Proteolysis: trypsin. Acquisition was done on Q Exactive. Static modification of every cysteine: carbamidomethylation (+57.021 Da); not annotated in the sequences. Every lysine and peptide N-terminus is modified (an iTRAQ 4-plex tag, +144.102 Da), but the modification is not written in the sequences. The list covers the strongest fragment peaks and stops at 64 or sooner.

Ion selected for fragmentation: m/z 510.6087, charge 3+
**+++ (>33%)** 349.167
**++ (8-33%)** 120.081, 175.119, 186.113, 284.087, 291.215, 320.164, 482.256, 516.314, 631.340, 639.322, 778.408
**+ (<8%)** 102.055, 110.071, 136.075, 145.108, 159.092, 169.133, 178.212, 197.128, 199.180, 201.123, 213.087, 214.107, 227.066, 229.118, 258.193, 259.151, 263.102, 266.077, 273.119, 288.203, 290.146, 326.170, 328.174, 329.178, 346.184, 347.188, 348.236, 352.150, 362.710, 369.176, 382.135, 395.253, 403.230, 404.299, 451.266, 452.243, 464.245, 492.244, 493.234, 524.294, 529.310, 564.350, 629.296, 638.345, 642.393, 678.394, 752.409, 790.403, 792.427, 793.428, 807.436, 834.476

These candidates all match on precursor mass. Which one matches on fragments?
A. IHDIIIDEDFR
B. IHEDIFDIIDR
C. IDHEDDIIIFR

Candidate B: IHEDIFDIIDR. Matched b and y ions by option: 3 for A, 12 for B and 4 for C.

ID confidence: 99%
Assigned peaks:
| m/z | ion |
|---|---|
| 175.119 | y1+ |
| 290.146 | y2+ |
| 403.230 | y3+ |
| 516.314 | y4+ |
| 631.340 | y5+ |
| 778.408 | y6+ |
| 258.193 | b1+ |
| 395.253 | b2+ |
| 524.294 | b3+ |
| 639.322 | b4+ |
| 320.164 | b4++ |
| 752.409 | b5+ |
| 273.119 | y2-NH3+ |
| 382.135 | int(HED) |
| 102.055 | imm E |
| 110.071 | imm H |
| 120.081 | imm F |
| 145.108 | tag ion |